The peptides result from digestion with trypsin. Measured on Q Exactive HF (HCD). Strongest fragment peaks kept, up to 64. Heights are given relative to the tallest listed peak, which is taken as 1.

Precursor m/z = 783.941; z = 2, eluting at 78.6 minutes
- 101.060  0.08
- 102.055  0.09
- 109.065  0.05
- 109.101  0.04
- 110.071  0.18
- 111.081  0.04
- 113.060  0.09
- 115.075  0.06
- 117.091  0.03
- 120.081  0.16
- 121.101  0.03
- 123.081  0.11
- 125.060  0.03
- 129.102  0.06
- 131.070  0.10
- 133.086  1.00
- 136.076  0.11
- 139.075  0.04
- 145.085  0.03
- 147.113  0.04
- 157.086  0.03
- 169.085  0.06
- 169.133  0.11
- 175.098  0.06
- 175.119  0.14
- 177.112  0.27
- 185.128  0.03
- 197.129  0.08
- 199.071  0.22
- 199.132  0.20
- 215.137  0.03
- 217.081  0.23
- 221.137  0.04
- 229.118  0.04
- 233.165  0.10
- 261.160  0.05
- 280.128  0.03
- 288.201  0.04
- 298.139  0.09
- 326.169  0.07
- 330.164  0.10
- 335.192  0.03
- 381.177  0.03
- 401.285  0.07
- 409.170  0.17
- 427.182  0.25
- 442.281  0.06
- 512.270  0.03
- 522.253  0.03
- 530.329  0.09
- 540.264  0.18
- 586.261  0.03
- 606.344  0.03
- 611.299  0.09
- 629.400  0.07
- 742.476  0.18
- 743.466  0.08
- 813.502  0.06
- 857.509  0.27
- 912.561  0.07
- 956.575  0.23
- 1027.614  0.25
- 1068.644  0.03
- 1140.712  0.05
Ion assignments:
  175.12 y1 +R
  288.20 y2 +L
  401.29 y3 +L
  530.33 y4 +E
  629.40 y5 +V
  742.48 y6 +L
  857.51 y7 +D
  956.58 y8 +V
  1027.61 y9 +A
  1140.71 y10 +L
  298.14 b3 +[Gln->pyro-Glu]-QVS
  427.18 b4 +E
  540.26 b5 +L
  611.30 b6 +A
  280.13 b3-H2O
  409.17 b4-H2O
  522.25 b5-H2O
  512.27 a5
  330.16 SEL internal
  102.06 imm. E
Putative peptide: [Gln->pyro-Glu]-QVSELAVDLVELLR
ID confidence: confident, 99%
Theoretical neutral mass: 1565.8665 Da | Intensity explained: 36% | Stretches of unproven order: Q1-S3